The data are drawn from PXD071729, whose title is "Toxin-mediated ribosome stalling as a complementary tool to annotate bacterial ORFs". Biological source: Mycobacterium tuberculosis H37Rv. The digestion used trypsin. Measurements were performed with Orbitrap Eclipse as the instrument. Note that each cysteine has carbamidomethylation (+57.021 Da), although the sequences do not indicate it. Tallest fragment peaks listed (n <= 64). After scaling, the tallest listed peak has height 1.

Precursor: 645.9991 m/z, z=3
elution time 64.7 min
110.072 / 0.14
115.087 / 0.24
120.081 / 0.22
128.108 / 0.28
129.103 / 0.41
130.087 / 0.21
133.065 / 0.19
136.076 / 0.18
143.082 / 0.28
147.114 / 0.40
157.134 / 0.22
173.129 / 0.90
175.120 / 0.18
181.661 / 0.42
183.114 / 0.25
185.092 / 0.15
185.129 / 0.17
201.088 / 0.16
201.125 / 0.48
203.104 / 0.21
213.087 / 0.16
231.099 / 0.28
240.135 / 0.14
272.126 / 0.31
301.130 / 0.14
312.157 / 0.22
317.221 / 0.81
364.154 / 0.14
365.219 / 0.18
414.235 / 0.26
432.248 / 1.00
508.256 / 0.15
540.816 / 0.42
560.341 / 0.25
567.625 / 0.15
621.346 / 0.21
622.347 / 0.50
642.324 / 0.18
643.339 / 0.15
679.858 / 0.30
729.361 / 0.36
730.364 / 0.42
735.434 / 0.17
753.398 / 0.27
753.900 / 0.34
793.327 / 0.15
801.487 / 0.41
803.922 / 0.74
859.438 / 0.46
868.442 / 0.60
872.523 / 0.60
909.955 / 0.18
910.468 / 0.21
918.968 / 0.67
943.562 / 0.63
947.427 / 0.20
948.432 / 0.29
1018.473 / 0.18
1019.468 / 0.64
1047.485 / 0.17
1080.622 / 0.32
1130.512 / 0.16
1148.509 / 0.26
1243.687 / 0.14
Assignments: {"y4": 432.248, "a2": 173.129, "y3": 317.221, "y15²⁺": 803.922, "y17²⁺": 918.968, "y10": 943.562, "y9": 872.523, "y16²⁺": 868.442, "y12²⁺": 622.347, "b2": 201.125, "y16-H2O²⁺": 859.438, "y11²⁺": 540.816, "y8": 801.487, "y1-H2O": 129.103, "y1": 147.114, "y14²⁺ M+1": 753.900, "y11": 1080.622, "y13²⁺": 679.858, "int(AA)": 143.082, "int(TE)": 231.099, "y14²⁺": 753.398, "y4-H2O": 414.235, "b2-H2O": 183.114, "y5": 560.341, "int(AA-CO)": 115.087, "b3-H2O": 312.157, "int(AI-CO)": 157.134, "imm. F": 120.081, "int(TE-CO)": 203.104, "y1-NH3": 130.087, "y17-H2O²⁺": 909.955, "imm. Y": 136.076, "int(AI)": 185.129, "int(TE-H2O)": 213.087, "int(TFD)": 364.154, "imm. H": 110.072, "y12": 1243.687, "int(YH)": 301.130}
Peptide call: VTETFDYHAAGAIKN(+0.98)GLK (0.99)
Mods: deamidation on N15
Formula: C87H134N22O28
Calculated mass: 1934.9738 Da
Mass error: +0.9 ppm
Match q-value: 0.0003
Species: Mycobacterium tuberculosis
Measured neutral mass: 1934.975 Da
Residues the ladder does not order: G11-I13, G16-L17